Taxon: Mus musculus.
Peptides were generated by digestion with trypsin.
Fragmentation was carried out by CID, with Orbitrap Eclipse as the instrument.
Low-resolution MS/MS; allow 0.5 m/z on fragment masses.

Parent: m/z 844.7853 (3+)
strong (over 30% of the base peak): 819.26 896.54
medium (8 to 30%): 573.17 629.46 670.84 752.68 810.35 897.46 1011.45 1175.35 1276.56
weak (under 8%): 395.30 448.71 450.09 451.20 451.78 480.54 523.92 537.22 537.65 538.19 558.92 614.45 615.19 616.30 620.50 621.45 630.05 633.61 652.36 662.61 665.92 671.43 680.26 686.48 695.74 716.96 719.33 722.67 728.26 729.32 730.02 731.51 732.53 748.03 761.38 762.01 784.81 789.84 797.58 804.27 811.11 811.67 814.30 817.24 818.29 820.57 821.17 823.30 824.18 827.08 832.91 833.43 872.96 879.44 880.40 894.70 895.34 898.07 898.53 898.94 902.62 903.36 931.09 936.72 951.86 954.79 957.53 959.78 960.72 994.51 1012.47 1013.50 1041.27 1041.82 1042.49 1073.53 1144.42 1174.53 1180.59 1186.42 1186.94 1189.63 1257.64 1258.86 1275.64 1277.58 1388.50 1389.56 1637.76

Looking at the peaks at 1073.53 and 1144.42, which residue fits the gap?
The match is alanine (A): gap 70.89, residue mass 71.04.

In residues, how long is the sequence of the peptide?
It contains 17 residues.

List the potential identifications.
[+304.2071]-AFEHLGNALTYDPANYK[+304.2071]
Probability: 99%

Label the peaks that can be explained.
b12^2 (819.26); y5 (896.54); y5 13C (897.46); b8^2 (573.17); b12-NH3^2 or b12-H2O^2 (810.35); b11-H2O^2 or b11-NH3^2 (752.68); y6 (1011.45); b9^2 or y8-H2O^2 (629.46); y15^3 or b10-H2O^2 (670.84); y7 (1174.53); y8 (1275.64); y6 13C (1012.47); y3 (728.26); y1 (451.20); y2 (614.45); b7^2 (537.22); b7 (1073.53); b5^2 (451.78); b8 (1144.42); y6-NH3 (994.51); b3 (652.36); y3 13C (729.32)

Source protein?
BBSome complex member BBS4 (Bbs4, Q8C1Z7), residues 221 to 237.

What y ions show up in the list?
y1, y2, y3, y5, y6, y7 and y8.

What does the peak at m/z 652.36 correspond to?
At m/z 652.36: b3, corresponding to the first 3 residues (AFE), charge 1+.